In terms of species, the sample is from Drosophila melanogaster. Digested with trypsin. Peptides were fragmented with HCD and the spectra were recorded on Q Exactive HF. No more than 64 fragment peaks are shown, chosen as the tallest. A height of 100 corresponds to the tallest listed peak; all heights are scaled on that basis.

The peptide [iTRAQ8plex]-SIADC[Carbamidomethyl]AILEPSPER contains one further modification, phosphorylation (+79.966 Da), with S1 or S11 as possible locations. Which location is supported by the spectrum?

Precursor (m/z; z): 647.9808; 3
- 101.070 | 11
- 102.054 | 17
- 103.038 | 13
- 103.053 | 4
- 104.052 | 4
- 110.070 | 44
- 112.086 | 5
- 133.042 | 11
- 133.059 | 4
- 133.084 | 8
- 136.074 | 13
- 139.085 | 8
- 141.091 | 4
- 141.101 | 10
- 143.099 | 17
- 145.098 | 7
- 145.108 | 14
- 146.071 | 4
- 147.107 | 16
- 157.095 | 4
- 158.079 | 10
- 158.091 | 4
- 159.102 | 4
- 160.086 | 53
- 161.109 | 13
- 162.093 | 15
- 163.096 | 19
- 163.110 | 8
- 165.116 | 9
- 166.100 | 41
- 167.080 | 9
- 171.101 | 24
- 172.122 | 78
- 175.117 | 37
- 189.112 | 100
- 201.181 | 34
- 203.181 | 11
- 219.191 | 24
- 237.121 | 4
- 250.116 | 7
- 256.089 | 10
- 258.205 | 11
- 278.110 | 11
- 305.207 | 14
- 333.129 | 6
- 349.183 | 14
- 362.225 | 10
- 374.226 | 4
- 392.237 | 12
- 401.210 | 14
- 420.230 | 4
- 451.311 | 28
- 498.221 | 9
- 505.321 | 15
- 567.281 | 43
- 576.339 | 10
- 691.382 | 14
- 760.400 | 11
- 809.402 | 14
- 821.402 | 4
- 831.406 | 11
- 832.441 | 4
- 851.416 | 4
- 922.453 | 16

The peptide is [iTRAQ8plex]-SIADC[Carbamidomethyl]AILEPS[Phospho]PER; the site is S11. b2 at 505.321, b4 at 691.382 and b6 at 922.453 will fit S11 but will not fit S1.

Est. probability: 99%
Fragment annotation: {"y1": 175.12, "y3": 401.21, "y5(2+)": 333.13, "b1": 392.24, "b2": 505.32, "b4": 691.38, "b5": 851.42, "b6": 922.45, "y1-NH3": 158.09, "y5-H3PO4": 567.28, "y7-H3PO4": 809.40, "E immonium": 102.05, "R-NH3 immonium": 112.09, "C(cam) immonium": 133.04, "tag ion": 305.21}